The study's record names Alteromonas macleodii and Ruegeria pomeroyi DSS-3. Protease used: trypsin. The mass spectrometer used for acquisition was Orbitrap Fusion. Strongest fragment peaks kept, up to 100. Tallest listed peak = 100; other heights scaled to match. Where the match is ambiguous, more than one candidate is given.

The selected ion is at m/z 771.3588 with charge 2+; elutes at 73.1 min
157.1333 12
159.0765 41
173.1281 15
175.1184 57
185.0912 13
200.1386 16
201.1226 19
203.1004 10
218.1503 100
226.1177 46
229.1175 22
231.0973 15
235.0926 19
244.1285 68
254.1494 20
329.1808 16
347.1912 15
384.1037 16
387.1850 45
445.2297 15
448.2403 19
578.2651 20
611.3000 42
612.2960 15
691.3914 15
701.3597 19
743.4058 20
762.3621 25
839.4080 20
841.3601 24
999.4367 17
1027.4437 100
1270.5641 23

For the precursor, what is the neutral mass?
1540.703 Da, where the mass equals 2 times (m/z − 1.00728).

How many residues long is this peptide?
Residue count: 13.

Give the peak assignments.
[(218.1503, "y2"), (1027.4437, "y8"), (244.1285, "internal-DK"), (387.1850, "b4"), (611.3000, "y5"), (159.0765, "b2"), (762.3621, "precursor-H2O^2"), (841.3601, "y7"), (1270.5641, "y10"), (229.1175, "internal-LD"), (254.1494, "b3-H2O"), (578.2651, "y9^2"), (701.3597, "b6"), (448.2403, "y4"), (201.1226, "y2-NH3"), (329.1808, "y3-H2O"), (200.1386, "y2-H2O"), (347.1912, "y3"), (231.0973, "internal-TE")]

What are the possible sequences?
1. ASLDKWDDYTEAK (prob. 0.99)

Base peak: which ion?
The ion y2 accounts for m/z 218.1503: the last 2 residues (AK), charge 1+.

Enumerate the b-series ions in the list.
b2, b4 and b6.

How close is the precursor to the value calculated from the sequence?
Compared with the calculated m/z (771.3596), the error amounts to -1.0 ppm.

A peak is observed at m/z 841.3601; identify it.
Ion y7 is the peak at m/z 841.3601: the last 7 residues (DDYTEAK), charge 1+.